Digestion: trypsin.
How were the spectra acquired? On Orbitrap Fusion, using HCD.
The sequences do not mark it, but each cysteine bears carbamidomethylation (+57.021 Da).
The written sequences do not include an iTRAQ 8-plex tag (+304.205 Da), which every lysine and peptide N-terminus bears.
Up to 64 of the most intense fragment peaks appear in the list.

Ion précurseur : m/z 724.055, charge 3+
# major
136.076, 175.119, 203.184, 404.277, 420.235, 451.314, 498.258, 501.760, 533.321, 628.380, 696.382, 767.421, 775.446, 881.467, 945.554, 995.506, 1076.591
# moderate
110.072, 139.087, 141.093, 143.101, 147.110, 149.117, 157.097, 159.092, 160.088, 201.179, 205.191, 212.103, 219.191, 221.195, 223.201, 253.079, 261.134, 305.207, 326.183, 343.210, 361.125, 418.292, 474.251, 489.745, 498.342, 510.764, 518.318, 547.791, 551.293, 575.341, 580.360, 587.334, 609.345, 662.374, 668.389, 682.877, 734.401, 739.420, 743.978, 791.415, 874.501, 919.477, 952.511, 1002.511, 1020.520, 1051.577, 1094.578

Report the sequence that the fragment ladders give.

The precursor m/z of 724.055 at charge 3+ translates to a neutral mass of 2169.143 Da.

y series from the C-terminal end, starting value H2O + H+ (19.018):
y1 175.119: +156.101 = R
y3 343.210: +168.091 = a gap that may be A + P (this step gives no order)
y4 474.251: +131.041 = M
y5 587.334: +113.083 = L/I
y6 734.401: +147.067 = F
y7 881.467: +147.066 = F
y8 952.511: +71.044 = A
y9 1051.577: +99.066 = V
How far from the last y ion to MH+? 1118.57 = residues not identified by this step

b ions, from the N-terminus, starting at a proton (1.007):
b1 404.277: +403.270 = V with the terminal +304.21
b2 518.318: +114.041 = N
b3 575.341: +57.023 = G
b4 662.374: +87.033 = S
b5 791.415: +129.041 = E
b6 919.477: +128.062 = Q
b7 1020.520: +101.043 = T

From b 1020.520, y 1051.577 and the neutral mass: 99.06 = V

Reading, N- to C-terminus: VNGSEQTVVAFFLM<gap 168.091>R (unresolved stretches are given as masses). Any L could be I.

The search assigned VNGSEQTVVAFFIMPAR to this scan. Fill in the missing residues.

168.091 = PA (calculated 168.090)
Calculated mass 2169.156 Da; observed 2169.143 Da.

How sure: high
Peak identities: 175.12 = y1+, 326.18 = y3-NH3+, 343.21 = y3+, 404.28 = b1+, 474.25 = y4+, 518.32 = b2+, 575.34 = b3+, 587.33 = y5+, 662.37 = b4+, 734.40 = y6+, 791.42 = b5+, 881.47 = y7+, 919.48 = b6+, 952.51 = y8+, 1002.51 = b7-H2O+, 1020.52 = b7+, 1051.58 = y9+